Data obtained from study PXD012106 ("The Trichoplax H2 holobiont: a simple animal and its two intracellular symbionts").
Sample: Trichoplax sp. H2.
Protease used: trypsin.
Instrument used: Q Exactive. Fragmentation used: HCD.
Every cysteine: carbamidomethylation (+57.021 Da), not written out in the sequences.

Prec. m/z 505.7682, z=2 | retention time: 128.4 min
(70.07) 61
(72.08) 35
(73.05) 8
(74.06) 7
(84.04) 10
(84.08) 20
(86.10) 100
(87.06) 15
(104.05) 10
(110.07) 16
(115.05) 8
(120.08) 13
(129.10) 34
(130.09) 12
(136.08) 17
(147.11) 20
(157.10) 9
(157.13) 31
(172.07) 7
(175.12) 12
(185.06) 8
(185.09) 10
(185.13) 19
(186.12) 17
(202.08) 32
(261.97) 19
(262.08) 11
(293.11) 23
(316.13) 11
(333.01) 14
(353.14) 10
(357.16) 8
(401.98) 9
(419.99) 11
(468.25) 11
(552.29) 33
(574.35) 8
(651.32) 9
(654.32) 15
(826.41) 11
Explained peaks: 147.11 [y1 +K]; 468.25 [y4 +SYA]; 654.32 [y5 +W]; 826.41 [y7 +TA]; 185.13 [b2 +LA]; 129.10 [y1-18]; 130.09 [y1-17]; 157.13 [a2]; 74.06 [imm. T]; 84.08 [imm. K-17]; 86.10 [imm. L/I]; 136.08 [imm. Y]
Call: LATAWSYAK
Certainty: 99%
Next best: none close
PTMs: none; Mass error: -1.4 ppm; Protein match: ATP synthase subunit (TRIADDRAFT_51313, B3RIG8); Position in protein: 38-46; Measured neutral mass: 1009.522 Da; Order taken from the database: L1-A2, T3-A4, S6-A8